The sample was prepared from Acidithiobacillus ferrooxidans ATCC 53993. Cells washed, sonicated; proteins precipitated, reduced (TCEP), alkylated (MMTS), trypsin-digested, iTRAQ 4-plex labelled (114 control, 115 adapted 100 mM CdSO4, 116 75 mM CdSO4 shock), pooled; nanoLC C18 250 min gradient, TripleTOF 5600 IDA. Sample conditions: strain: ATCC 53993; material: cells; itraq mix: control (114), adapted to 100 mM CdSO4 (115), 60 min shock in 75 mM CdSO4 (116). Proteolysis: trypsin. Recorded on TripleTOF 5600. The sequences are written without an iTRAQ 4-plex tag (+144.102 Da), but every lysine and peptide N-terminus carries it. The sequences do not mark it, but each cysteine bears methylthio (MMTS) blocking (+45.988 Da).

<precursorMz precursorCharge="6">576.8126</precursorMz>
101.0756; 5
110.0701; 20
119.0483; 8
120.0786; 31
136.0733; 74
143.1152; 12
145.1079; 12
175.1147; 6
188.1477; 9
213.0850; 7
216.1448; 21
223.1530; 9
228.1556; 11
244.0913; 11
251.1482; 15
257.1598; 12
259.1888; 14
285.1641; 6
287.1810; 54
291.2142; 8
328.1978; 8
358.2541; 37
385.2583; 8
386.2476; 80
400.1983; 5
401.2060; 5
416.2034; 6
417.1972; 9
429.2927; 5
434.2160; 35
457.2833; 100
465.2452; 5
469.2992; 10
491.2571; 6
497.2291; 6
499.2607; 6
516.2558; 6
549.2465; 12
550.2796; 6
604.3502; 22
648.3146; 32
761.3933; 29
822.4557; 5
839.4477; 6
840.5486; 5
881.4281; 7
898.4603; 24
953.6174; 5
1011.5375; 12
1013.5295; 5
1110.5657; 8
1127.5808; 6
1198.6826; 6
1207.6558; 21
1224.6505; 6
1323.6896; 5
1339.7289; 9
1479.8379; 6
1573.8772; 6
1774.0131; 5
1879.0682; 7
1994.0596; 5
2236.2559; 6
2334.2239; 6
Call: AAVAFYGGGIAPDQDSVGRKPVLHLVDQMR
Match confidence: 99%
PTMs: only the fixed ones | Molecular formula: C148[13C]6H247N43[15N]2O43S | Calculated monoisotopic mass: 3454.8387 Da | Mass error: -2.0 ppm | Backbone bonds with an ion: 17 of 29 | From protein: Dienelactone hydrolase family protein (DN052_14775, A0A2W1JZP9) | Protein positions: 136-165 | Protein's organism: Acidithiobacillus ferrooxidans | Residues whose order the peaks leave open: Y6-A11, P12-Q14, S16-R19, P21-V22, Q28-M29
Peak identities: 457.2833 [b4], 386.2476 [b3], 136.0733 [Imm-Y], 287.1810 [b2], 358.2541 [a3], 434.2160 [y3], 648.3146 [y5], 120.0786 [Imm-F], 761.3933 [y6], 898.4603 [y7], 604.3502 [b5], 1207.6558 [y10], 216.1448 [b1], 110.0701 [Imm-H], 251.1482 [LH internal], 259.1888 [a2], 1011.5375 [y8], 549.2465 [y4], 145.1079 [intact tag], 244.0913 [DQ internal], 223.1530 [LH-CO internal], 417.1972 [y3-NH3], 188.1477 [a1], 1339.7289 [b24-NH3²⁺], 1110.5657 [y18-NH3²⁺], 881.4281 [y7-NH3], 1879.0682 [y15], 213.0850 [PD internal], 2334.2239 [y19], 175.1147 [y1], 1479.8379 [y11], 416.2034 [y3-H2O], 429.2927 [a4], 465.2452 [HLVD internal], 1994.0596 [y16], 1774.0131 [y14-H2O]